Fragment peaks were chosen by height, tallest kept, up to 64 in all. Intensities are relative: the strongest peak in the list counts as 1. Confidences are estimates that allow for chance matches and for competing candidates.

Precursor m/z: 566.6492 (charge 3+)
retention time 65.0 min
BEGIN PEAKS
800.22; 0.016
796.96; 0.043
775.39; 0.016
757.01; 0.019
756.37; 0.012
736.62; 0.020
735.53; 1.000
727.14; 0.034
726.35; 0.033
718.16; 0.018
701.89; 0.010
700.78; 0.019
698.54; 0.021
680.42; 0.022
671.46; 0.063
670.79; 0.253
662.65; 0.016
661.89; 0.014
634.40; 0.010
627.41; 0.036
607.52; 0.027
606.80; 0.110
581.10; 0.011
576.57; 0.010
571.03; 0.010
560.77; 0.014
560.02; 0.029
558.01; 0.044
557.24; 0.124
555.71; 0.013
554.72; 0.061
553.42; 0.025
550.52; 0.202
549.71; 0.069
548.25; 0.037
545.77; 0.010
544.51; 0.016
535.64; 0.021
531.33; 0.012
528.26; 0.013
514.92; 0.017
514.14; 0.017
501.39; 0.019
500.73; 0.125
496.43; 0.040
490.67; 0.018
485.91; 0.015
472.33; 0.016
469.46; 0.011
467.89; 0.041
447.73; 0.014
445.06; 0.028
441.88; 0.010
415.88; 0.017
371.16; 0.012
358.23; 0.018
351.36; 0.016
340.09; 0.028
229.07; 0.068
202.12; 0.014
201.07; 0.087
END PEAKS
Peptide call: DLEQIVGLQ(deam)TDKPLK (prob. 95%)
Chemical formula: C75H128N18O26; Calculated mass: 1696.9247 Da; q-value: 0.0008
Explained peaks: a2+ at 201.07; b2+ at 229.07; y9++ at 500.73; y10++ at 550.52; y11++ at 606.80; y12++ at 670.79; b6-H2O+ at 680.42; b6+ at 698.54; y13++ at 735.53

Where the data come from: Experimental condition: medium: YCFA medium. For digestion, trypsin was used. The technique used to fragment the peptides was CID. Fragments were measured at unit resolution, so match them within 0.5 m/z.